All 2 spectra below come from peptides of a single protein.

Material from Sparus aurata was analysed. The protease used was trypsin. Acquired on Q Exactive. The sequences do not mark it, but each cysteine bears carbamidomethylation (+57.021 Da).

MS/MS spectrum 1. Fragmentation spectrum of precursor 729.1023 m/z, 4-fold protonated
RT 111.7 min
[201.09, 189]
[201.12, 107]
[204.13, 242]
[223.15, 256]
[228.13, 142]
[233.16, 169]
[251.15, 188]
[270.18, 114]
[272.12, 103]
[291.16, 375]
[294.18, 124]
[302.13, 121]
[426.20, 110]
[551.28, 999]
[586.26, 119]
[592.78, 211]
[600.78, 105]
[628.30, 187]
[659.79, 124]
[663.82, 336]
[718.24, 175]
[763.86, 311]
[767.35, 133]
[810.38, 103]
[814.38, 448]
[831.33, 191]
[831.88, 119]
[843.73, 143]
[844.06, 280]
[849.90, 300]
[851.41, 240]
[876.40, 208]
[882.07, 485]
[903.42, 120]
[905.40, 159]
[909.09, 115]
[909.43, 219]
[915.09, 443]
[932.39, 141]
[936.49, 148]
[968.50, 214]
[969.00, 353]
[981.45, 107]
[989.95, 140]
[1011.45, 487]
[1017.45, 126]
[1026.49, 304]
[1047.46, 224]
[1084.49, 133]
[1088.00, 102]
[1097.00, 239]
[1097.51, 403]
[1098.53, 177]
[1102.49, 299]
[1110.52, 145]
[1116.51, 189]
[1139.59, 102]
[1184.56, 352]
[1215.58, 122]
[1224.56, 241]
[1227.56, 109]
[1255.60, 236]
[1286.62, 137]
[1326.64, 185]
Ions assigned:
204.13 y2 +GK
291.16 y3 +S
551.28 y5 +PY
1026.49 y9
1184.56 y11 +SA
592.78 y11++
1255.60 y12 +A
628.30 y12++
1326.64 y13 +A
663.82 y13++
763.86 y15++ +AE
814.38 y16++ +T
849.90 y17++ +A
843.73 y24+++
882.07 y25+++ +D
915.09 y26+++ +V
270.18 b3 +GIV
1102.49 b10
1215.58 b11 +L
1286.62 b12 +A
1084.49 b10-H2O
201.09 AE internal
272.12 AEA internal
302.13 TAE internal
844.06 y24+++ isotope
Ranking:
- GIVDTEDRDTLATAEAASAGFRDPYSGK (99%)

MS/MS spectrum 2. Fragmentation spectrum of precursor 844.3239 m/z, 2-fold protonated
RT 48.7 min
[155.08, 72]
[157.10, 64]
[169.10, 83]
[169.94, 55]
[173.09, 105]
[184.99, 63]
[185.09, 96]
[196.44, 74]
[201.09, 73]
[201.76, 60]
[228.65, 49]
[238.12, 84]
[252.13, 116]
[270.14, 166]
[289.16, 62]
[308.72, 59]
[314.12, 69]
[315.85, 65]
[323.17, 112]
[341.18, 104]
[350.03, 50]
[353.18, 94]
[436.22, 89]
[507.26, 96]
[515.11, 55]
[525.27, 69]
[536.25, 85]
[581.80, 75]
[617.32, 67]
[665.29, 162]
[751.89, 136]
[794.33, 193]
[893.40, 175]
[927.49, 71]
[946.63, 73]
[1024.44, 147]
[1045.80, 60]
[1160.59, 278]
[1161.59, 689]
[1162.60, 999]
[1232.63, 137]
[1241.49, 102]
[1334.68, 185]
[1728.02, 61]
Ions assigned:
536.25 y5
665.29 y6 +E
794.33 y7 +E
893.40 y8 +V
1024.44 y9 +M
1241.49 y11 +GC
201.09 b2 +EA
314.12 b3-H2O
173.09 a2
Ranking:
- EAMDGCMVEESNGMK (99%)

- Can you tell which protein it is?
  Desmoplakin (DSP, A0A671Y523).